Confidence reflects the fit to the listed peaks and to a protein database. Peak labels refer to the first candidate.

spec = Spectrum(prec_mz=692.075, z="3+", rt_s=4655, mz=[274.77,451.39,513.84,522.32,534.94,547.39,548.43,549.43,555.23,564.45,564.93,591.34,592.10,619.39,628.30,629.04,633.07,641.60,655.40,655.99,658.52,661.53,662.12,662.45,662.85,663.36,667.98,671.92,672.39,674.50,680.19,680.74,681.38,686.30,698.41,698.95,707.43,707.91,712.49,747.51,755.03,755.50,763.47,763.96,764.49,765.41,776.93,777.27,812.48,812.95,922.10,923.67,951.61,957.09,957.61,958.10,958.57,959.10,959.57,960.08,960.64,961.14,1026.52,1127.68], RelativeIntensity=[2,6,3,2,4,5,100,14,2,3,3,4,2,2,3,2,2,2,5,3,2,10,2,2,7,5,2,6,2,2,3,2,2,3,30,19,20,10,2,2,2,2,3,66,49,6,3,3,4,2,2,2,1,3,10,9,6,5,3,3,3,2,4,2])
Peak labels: y1 (451.39) | y2 (522.32) | b4 2+ (534.94) | b5 2+ (591.34) | b6 2+ (655.40) | b7 2+ (712.49) | b8 2+ (776.93) | b9 2+ (812.48)
Proposed peptide: [TMTpro]-K[TMTpro]AEMLQNEAK[TMTpro]
Chance of being right: 90%
Molecular formula: C72[13C]21H159N17[15N]6O26S; Calculated mass: 2073.2074 Da; Backbone bonds with an ion: 6 of 9; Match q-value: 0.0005; Taxon: Homo sapiens

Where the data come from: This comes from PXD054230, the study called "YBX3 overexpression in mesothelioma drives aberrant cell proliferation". This sample is of Homo sapiens origin. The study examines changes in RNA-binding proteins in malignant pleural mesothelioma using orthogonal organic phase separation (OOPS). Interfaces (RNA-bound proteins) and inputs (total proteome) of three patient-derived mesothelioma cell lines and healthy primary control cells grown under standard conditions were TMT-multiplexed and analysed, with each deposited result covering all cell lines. Recorded for this sample: material: cultured cells; extract: OOPS interface (RNA-bound proteins); mixed conditions: mesothelioma patient-derived cell lines 7T, 8T, 13T and healthy primary control cells. Enzyme used for proteolysis: trypsin. MS2 spectra: CID, acquired on Orbitrap Fusion Lumos. Fragments were measured at unit resolution, so match them within 0.5 m/z.